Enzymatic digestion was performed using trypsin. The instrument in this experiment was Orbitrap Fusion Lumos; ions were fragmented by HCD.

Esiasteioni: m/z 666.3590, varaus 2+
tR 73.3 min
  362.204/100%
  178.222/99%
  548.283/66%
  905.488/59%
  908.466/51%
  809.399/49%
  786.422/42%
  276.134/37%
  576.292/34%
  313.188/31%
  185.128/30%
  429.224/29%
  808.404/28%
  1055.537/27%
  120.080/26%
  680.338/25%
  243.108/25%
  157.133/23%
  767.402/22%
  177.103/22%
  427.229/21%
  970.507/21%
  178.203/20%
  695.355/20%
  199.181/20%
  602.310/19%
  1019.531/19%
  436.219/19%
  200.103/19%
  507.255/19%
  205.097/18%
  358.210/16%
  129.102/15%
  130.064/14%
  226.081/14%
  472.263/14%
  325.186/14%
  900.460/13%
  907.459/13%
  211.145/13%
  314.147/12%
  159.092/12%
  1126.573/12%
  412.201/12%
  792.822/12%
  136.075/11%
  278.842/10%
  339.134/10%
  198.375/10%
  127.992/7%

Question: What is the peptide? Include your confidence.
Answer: LAQNPLFWK[+114.0429]T (0.99)

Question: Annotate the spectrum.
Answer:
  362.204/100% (y_2)
  178.222/99% (unassigned)
  548.283/66% (y_3)
  905.488/59% (y_6)
  908.466/51% (unassigned)
  809.399/49% (unassigned)
  786.422/42% (unassigned)
  276.134/37% (unassigned)
  576.292/34% (int FWK[+114.0429])
  313.188/31% (b_3)
  185.128/30% (b_2)
  429.224/29% (unassigned)
  808.404/28% (unassigned)
  1055.537/27% (unassigned)
  120.080/26% (imm(F))
  680.338/25% (unassigned)
  243.108/25% (unassigned)
  157.133/23% (a_2)
  767.402/22% (b_7-NH3)
  177.103/22% (unassigned)
  427.229/21% (b_4)
  970.507/21% (b_8)
  178.203/20% (unassigned)
  695.355/20% (y_4)
  199.181/20% (unassigned)
  602.310/19% (unassigned)
  1019.531/19% (y_7)
  436.219/19% (unassigned)
  200.103/19% (unassigned)
  507.255/19% (b_5-NH3)
  205.097/18% (unassigned)
  358.210/16% (int PLF)
  129.102/15% (unassigned)
  130.064/14% (unassigned)
  226.081/14% (unassigned)
  472.263/14% (unassigned)
  325.186/14% (int NPL)
  900.460/13% (unassigned)
  907.459/13% (unassigned)
  211.145/13% (unassigned)
  314.147/12% (int AQN)
  159.092/12% (imm(W))
  1126.573/12% (unassigned)
  412.201/12% (unassigned)
  792.822/12% (unassigned)
  136.075/11% (unassigned)
  278.842/10% (unassigned)
  339.134/10% (unassigned)
  198.375/10% (unassigned)
  127.992/7% (unassigned)

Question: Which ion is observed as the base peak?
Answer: The identity of the m/z 362.204 peak is y_2: the last 2 residues (KT), charge 1+.

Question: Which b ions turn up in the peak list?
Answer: b2, b3, b4 and b8.

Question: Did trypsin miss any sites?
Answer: None present.

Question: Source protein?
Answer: Protein Hikeshi (HIKESHI, Q53FT3), residues 188 to 197.